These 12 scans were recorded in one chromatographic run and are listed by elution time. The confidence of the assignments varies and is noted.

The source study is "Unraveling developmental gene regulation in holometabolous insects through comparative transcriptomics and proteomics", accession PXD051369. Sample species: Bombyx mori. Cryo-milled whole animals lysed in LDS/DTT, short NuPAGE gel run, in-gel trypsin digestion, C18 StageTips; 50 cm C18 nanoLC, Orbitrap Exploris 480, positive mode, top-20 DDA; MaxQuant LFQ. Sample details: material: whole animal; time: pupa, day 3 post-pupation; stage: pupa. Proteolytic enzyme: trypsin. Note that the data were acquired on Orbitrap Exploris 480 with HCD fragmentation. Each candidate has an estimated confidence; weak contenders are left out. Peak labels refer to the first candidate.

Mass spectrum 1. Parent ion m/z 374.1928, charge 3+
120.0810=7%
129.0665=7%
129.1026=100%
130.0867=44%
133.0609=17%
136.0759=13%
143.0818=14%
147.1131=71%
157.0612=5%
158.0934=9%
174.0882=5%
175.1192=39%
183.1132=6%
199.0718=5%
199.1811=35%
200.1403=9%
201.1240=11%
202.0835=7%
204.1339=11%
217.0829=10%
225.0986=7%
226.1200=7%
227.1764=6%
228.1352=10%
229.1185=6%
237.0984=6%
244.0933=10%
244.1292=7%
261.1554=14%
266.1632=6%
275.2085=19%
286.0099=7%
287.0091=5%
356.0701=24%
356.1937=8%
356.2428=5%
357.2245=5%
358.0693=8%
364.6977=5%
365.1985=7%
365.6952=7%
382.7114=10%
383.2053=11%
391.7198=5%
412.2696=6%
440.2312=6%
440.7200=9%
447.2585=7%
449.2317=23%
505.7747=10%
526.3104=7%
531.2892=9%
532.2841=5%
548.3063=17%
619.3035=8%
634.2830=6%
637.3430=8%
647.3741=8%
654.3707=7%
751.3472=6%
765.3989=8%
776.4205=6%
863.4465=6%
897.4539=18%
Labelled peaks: 147.1131 [y(1)] | 275.2085 [y(2)] | 447.2585 [y(4)] | 548.3063 [y(5)] | 647.3741 [y(6)] | 776.4205 [y(7)] | 863.4465 [y(8)] | 143.0818 [b(2)] | 129.1026 [y(1)-H2O] | 130.0867 [y(1)-NH3]
Proposed sequence: AANSEVTGDKK with an M+1 precursor
Certainty: almost certain
Mods: none; Explained intensity: 36%; Bonds covered: 8 of 10; Measured neutral mass: 1119.557 Da (M+1 peak)

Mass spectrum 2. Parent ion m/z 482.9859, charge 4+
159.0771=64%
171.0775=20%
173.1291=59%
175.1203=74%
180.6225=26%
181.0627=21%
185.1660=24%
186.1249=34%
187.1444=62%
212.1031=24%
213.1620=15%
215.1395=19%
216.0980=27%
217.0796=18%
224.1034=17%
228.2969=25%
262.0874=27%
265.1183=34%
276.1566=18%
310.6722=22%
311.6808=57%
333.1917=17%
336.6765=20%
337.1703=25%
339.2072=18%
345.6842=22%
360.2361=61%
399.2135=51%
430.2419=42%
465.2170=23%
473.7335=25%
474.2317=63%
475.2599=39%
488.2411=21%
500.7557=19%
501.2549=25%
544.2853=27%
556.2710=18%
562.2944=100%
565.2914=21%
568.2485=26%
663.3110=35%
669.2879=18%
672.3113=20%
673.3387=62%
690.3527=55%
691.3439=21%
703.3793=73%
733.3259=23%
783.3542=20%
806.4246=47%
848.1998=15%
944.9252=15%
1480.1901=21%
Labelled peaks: 175.1203 [y(1)] | 360.2361 [y(3)] | 180.6225 [y(3)^2] | 475.2599 [y(4)] | 562.2944 [y(5)] | 690.3527 [y(6)] | 345.6842 [y(6)^2] | 216.0980 [b(2)] | 568.2485 [b(5)] | 669.2879 [b(6)] | 544.2853 [y(5)-H2O] | 673.3387 [y(6)-NH3] | 336.6765 [y(6)-H2O^2] | 337.1703 [y(6)-NH3^2] | 500.7557 [y(9)-H2O^2] | 501.2549 [y(9)-NH3^2] | 565.2914 [y(10)-NH3^2]
Proposed sequence: SQHTNTNQQSLQSN(+0.98)GKR
Certainty: almost certain
Mods: deamidation on N14; Error: +2.5 ppm; Explained intensity: 36%; Bonds covered: 8 of 16; Measured neutral mass: 1927.914 Da

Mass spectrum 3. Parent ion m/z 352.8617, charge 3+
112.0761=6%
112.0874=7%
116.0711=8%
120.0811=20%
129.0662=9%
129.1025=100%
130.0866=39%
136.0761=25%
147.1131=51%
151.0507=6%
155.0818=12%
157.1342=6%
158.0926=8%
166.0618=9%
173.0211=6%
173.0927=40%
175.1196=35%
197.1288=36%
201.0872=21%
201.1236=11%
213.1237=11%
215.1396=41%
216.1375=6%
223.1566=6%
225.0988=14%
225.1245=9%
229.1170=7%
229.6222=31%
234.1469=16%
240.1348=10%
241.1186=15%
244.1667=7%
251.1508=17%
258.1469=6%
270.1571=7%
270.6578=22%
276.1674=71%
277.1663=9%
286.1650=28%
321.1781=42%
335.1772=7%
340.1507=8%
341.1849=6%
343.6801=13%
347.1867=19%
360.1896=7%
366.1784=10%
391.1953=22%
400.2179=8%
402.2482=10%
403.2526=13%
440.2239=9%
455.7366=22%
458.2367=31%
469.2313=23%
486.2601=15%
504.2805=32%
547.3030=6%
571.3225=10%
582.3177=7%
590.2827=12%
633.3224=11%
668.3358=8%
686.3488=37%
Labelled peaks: 147.1131 [y(1)] | 234.1469 [y(2)] | 571.3225 [y(5)] | 286.1650 [y(5)^2] | 686.3488 [y(6)] | 343.6801 [y(6)^2] | 400.2179 [y(7)^2] | 258.1469 [b(2)] | 486.2601 [b(4)] | 455.7366 [b(8)^2] | 129.1025 [y(1)-H2O] | 130.0866 [y(1)-NH3] | 216.1375 [y(2)-H2O] | 668.3358 [y(6)-H2O] | 240.1348 [b(2)-H2O] | 241.1186 [b(2)-NH3] | 469.2313 [b(4)-NH3] | 347.1867 [prec-NH3^3]
Proposed sequence: KELDAH(+15.99)LSK
Certainty: more likely than not
Measured neutral mass: 1055.563 Da

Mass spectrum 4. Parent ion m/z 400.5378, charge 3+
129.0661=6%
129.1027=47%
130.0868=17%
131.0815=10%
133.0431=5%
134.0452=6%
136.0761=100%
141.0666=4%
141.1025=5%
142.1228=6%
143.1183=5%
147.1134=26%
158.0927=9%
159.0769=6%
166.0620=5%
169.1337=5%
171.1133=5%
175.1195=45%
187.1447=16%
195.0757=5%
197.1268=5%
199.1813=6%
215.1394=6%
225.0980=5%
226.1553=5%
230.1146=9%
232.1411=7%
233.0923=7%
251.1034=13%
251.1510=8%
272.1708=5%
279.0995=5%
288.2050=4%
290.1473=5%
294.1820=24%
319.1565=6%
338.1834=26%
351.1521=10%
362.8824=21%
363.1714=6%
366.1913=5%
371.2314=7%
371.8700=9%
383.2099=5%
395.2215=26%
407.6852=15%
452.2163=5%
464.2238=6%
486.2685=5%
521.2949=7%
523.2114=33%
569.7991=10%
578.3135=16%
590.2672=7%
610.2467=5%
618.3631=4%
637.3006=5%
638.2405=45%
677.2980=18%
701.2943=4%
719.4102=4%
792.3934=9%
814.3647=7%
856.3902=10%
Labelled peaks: 175.1195 [y(1)] | 338.1834 [y(2)] | 590.2672 [y(4)] | 677.2980 [y(5)] | 814.3647 [y(6)] | 407.6852 [y(6)^2] | 464.2238 [y(7)^2] | 159.0769 [b(2)] | 158.0927 [y(1)-NH3] | 141.0666 [b(2)-H2O] | 131.0815 [a(2)] | 136.0761 [Imm-Y]
Proposed sequence: GTIIHSHDYR with an M+1 precursor
Certainty: almost certain
Mods: none; Explained intensity: 32%; Bonds covered: 7 of 9; Measured neutral mass: 1198.592 Da (M+1 peak)

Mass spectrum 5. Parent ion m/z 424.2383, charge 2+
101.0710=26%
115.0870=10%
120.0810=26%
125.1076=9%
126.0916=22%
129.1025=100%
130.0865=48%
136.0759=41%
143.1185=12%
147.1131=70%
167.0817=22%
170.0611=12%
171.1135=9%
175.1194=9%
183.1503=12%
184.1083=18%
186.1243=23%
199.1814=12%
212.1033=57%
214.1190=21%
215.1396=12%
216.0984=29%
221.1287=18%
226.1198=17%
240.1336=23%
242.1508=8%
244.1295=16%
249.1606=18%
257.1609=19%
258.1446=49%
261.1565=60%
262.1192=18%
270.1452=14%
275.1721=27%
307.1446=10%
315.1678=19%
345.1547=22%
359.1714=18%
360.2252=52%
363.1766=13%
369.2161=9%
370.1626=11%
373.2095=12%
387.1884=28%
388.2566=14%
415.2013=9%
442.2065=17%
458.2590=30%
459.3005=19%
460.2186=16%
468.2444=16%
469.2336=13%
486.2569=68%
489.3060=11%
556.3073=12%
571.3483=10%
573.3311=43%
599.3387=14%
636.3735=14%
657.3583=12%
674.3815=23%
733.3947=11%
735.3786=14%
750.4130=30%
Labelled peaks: 147.1131 [y(1)] | 275.1721 [y(2)] | 388.2566 [y(3)] | 489.3060 [y(4)] | 636.3735 [y(5)] | 750.4130 [y(6)] | 212.1033 [b(2)] | 359.1714 [b(3)] | 460.2186 [b(4)] | 129.1025 [y(1)-H2O] | 130.0865 [y(1)-NH3] | 257.1609 [y(2)-H2O] | 258.1446 [y(2)-NH3] | 733.3947 [y(6)-NH3] | 442.2065 [b(4)-H2O] | 184.1083 [a(2)] | 101.0710 [Imm-Q] | 120.0810 [Imm-F]
Proposed sequence: PNFTIQK
Certainty: almost certain
Mods: none; Error: +2.5 ppm; Explained intensity: 39%; Bonds covered: 6 of 6; Measured neutral mass: 846.462 Da

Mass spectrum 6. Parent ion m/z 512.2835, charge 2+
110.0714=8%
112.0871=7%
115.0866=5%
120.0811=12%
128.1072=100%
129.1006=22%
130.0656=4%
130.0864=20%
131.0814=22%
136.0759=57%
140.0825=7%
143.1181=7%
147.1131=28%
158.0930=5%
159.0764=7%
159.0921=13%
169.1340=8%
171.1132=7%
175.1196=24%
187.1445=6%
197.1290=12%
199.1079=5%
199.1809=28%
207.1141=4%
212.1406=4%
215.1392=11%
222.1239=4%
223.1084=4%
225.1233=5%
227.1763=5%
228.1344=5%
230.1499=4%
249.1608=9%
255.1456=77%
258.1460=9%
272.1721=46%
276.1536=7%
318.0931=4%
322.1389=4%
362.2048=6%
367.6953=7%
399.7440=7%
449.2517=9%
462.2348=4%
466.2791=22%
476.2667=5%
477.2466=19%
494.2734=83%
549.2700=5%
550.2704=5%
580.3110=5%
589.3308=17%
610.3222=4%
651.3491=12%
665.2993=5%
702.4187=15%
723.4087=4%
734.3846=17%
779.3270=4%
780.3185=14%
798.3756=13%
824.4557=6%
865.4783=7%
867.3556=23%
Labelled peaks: 147.1131 [y(1)] | 362.2048 [y(3)] | 589.3308 [y(5)] | 702.4187 [y(6)] | 865.4783 [y(7)] | 159.0764 [b(2)] | 322.1389 [b(3)] | 549.2700 [b(5)] | 130.0864 [y(1)-NH3] | 230.1499 [y(2)-H2O] | 131.0814 [a(2)] | 462.2348 [internal AYLN] | 136.0759 [Imm-Y]
Proposed sequence: SAYLNLNTK
Certainty: more likely than not
Measured neutral mass: 1022.552 Da

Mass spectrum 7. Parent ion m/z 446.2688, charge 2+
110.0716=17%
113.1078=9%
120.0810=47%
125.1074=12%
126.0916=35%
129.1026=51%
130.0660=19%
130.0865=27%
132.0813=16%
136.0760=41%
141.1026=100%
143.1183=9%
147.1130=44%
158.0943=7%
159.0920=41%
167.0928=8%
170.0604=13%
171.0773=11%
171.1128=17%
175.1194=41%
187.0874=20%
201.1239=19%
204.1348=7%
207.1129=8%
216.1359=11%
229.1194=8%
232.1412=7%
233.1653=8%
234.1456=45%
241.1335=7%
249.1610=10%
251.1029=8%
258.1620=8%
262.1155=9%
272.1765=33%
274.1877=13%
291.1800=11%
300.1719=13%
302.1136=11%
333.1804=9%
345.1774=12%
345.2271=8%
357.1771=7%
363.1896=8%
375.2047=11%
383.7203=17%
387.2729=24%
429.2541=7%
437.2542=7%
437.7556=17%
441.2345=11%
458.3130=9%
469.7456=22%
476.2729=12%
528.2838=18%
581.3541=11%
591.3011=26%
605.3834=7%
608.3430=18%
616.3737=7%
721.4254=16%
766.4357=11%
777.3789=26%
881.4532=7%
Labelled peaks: 147.1130 [y(1)] | 234.1456 [y(2)] | 608.3430 [y(5)] | 721.4254 [y(6)] | 171.1128 [b(1)] | 129.1026 [y(1)-H2O] | 130.0865 [y(1)-NH3] | 216.1359 [y(2)-H2O] | 528.2838 [b(4)-NH3] | 143.1183 [a(1)] | 437.7556 [prec-NH3^2] | 375.2047 [internal LFN] | 120.0810 [Imm-F]
Proposed sequence: (+42.01)-KLFNLSK
Certainty: highly likely
Mods: acetylation on the N-terminus; Error: +0.6 ppm; Explained intensity: 29%; Bonds covered: 4 of 6; Measured neutral mass: 890.523 Da

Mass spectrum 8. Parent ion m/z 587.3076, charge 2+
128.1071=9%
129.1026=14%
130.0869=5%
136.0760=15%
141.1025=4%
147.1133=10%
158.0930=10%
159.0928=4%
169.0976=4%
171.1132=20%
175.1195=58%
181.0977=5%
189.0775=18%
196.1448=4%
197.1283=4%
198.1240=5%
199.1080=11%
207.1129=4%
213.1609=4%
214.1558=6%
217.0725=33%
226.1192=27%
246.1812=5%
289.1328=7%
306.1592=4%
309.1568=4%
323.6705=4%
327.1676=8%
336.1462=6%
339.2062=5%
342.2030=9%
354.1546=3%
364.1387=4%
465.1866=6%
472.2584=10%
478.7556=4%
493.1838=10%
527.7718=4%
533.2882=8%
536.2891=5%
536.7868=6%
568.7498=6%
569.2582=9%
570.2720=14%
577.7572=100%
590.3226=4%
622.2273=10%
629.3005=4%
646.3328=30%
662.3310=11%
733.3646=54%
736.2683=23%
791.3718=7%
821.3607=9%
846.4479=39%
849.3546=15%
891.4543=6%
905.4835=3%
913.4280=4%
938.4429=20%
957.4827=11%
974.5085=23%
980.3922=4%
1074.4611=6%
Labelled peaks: 175.1195 [y(1)] | 646.3328 [y(5)] | 323.6705 [y(5)^2] | 733.3646 [y(6)] | 846.4479 [y(7)] | 974.5085 [y(8)] | 536.2891 [y(9)^2] | 199.1080 [b(2)] | 327.1676 [b(3)] | 158.0930 [y(1)-NH3] | 629.3005 [y(5)-NH3] | 957.4827 [y(8)-NH3] | 478.7556 [y(8)-H2O^2] | 527.7718 [y(9)-NH3^2] | 181.0977 [b(2)-H2O] | 309.1568 [b(3)-H2O] | 171.1132 [a(2)] | 339.2062 [internal PQI] | 159.0928 [Imm-W] | 536.7868 [y(9)^2+i]
Proposed sequence: TPQISPTSWR with an M+1 precursor
Certainty: almost certain
Mods: none; Explained intensity: 39%; Bonds covered: 6 of 9; Measured neutral mass: 1172.601 Da (M+1 peak)

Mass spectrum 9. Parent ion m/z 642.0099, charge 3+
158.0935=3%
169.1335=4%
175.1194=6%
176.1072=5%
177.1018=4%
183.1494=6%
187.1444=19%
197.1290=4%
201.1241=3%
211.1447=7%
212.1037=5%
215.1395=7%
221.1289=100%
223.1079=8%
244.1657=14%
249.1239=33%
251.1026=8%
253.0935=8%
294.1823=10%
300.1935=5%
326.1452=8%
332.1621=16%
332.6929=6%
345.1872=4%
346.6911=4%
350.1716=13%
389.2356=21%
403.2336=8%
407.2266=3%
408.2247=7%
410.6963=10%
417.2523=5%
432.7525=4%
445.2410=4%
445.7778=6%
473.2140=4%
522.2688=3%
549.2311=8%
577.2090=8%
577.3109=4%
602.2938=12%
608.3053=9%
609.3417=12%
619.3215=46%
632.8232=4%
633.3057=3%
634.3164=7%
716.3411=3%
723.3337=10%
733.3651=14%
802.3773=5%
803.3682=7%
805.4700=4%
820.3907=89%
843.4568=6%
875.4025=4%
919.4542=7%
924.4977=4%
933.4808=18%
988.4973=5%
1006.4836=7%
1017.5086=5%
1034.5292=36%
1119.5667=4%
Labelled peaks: 244.1657 [y(2)] | 407.2266 [y(3)] | 608.3053 [y(5)] | 723.3337 [y(6)] | 820.3907 [y(7)] | 410.6963 [y(7)^2] | 919.4542 [y(8)] | 1006.4836 [y(9)] | 1119.5667 [y(10)] | 253.0935 [b(2)] | 346.6911 [b(6)^2] | 403.2336 [b(7)^2] | 802.3773 [y(7)-H2O] | 803.3682 [y(7)-NH3] | 326.1452 [a(3)] | 300.1935 [internal ISV]
Proposed sequence: HDTKPLIISVPN(+0.98)SNYPK
Certainty: highly likely
Mods: deamidation on N12; Error: -1.2 ppm; Explained intensity: 27%; Bonds covered: 10 of 16; Measured neutral mass: 1923.008 Da

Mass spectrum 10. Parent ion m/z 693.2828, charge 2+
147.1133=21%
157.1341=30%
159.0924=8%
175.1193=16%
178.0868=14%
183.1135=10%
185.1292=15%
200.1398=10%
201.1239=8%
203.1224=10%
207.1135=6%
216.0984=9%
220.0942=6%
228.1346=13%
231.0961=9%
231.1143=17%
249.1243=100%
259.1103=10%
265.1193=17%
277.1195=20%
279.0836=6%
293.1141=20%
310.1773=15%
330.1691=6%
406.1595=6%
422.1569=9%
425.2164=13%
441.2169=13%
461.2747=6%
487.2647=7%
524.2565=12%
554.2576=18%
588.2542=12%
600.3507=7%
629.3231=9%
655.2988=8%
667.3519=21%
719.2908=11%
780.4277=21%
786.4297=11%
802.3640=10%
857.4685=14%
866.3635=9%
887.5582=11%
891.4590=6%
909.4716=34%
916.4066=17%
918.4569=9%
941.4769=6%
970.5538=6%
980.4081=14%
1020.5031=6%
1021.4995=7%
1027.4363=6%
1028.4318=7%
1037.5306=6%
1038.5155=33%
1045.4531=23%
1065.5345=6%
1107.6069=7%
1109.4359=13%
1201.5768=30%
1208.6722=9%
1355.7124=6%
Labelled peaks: 147.1133 [y(1)] | 310.1773 [y(2)] | 441.2169 [y(3)] | 588.2542 [y(4)] | 719.2908 [y(5)] | 866.3635 [y(6)] | 980.4081 [y(7)] | 277.1195 [b(2)] | 406.1595 [b(3)] | 524.2565 [y(4)-CH4SO] | 655.2988 [y(5)-CH4SO] | 802.3640 [y(6)-CH4SO] | 916.4066 [y(7)-CH4SO] | 1045.4531 [y(8)-CH4SO] | 259.1103 [b(2)-H2O] | 249.1243 [a(2)]
Proposed sequence: (+42.01)-AYENFMM(+15.99)MYK
Certainty: more likely than not
Alternatives: (+42.01)-AYENFMMM(+15.99)YK (less likely)
Too few site-determining ions to place the modification firmly.
Measured neutral mass: 1384.551 Da

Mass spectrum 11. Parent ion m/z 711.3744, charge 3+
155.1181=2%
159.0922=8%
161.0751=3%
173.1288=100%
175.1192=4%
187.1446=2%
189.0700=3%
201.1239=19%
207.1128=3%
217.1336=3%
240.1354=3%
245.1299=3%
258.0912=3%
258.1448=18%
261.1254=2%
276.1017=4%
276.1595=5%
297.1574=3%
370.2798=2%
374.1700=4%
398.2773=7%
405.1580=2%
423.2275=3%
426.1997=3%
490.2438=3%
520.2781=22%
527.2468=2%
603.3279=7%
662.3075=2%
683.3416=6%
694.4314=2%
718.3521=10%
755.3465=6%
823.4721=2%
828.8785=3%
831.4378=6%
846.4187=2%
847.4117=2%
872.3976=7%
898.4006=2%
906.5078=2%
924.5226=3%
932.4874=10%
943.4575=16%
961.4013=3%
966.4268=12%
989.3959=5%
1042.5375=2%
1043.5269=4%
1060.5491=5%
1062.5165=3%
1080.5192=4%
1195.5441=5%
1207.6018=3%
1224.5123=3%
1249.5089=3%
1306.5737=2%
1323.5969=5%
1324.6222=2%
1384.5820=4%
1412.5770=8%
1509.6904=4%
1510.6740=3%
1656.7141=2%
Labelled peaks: 175.1192 [y(1)] | 490.2438 [y(3)] | 603.3279 [y(4)] | 718.3521 [y(5)] | 831.4378 [y(6)] | 932.4874 [y(7)] | 1060.5491 [y(8)] | 1207.6018 [y(9)] | 398.2773 [b(4)] | 694.4314 [b(7)] | 823.4721 [b(8)] | 924.5226 [b(9)] | 1042.5375 [y(8)-H2O] | 1043.5269 [y(8)-NH3] | 906.5078 [b(9)-H2O] | 370.2798 [a(4)] | 159.0922 [Imm-W]
Proposed sequence: KLGVPAQETFQTIDLWER with an M+1 precursor
Certainty: highly likely
Mods: none; Explained intensity: 20%; Bonds covered: 11 of 17; Measured neutral mass: 2131.101 Da (M+1 peak)

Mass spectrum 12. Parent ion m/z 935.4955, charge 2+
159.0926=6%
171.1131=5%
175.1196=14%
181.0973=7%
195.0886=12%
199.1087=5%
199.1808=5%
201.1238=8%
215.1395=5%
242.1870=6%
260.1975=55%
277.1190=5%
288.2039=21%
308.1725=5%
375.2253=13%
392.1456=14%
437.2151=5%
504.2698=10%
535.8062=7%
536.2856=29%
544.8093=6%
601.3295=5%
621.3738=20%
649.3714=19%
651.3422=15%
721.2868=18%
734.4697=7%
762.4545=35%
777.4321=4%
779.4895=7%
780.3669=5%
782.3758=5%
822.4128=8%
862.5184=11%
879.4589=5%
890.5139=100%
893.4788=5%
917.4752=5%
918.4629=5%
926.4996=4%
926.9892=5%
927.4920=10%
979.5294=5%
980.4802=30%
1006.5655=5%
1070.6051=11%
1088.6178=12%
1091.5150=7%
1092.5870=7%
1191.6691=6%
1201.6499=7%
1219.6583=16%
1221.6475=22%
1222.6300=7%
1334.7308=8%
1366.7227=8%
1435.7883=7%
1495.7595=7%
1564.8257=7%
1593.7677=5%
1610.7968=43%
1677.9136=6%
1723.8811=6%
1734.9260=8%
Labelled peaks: 260.1975 [y(2)] | 375.2253 [y(3)] | 504.2698 [y(4)] | 651.3422 [y(5)] | 782.3758 [y(6)] | 980.4802 [y(8)] | 822.4128 [y(13)^2] | 536.2856 [b(4)] | 649.3714 [b(5)] | 762.4545 [b(6)] | 890.5139 [b(7)] | 1088.6178 [b(9)] | 544.8093 [b(9)^2] | 1219.6583 [b(10)] | 1366.7227 [b(11)] | 1495.7595 [b(12)] | 1610.7968 [b(13)] | 1723.8811 [b(14)] | 242.1870 [y(2)-H2O] | 1091.5150 [y(9)-NH3] | 1070.6051 [b(9)-H2O] | 535.8062 [b(9)-H2O^2] | 1201.6499 [b(10)-H2O] | 601.3295 [b(10)-H2O^2] | 1593.7677 [b(13)-NH3] | 199.1808 [a(2)] | 621.3738 [a(5)] | 862.5184 [a(7)] | 1191.6691 [a(10)] | 926.4996 [prec-H2O^2] | 926.9892 [prec-NH3^2] | 171.1131 [internal PT-CO] | 181.0973 [internal PT-H2O] | 199.1087 [internal PT] | 277.1190 [internal FE] | 308.1725 [internal H(+57.02)I] | 392.1456 [internal FED] | 721.2868 [internal PTMFED] | 927.4920 [prec-NH3^2+i]
Proposed sequence: LLDH(+57.02)ILQPTMFEDIK
Certainty: more likely than not
Alternatives: LLD(+57.02)HILQPTMFEDIK (less likely)
Too few site-determining ions to place the modification firmly.
Measured neutral mass: 1868.976 Da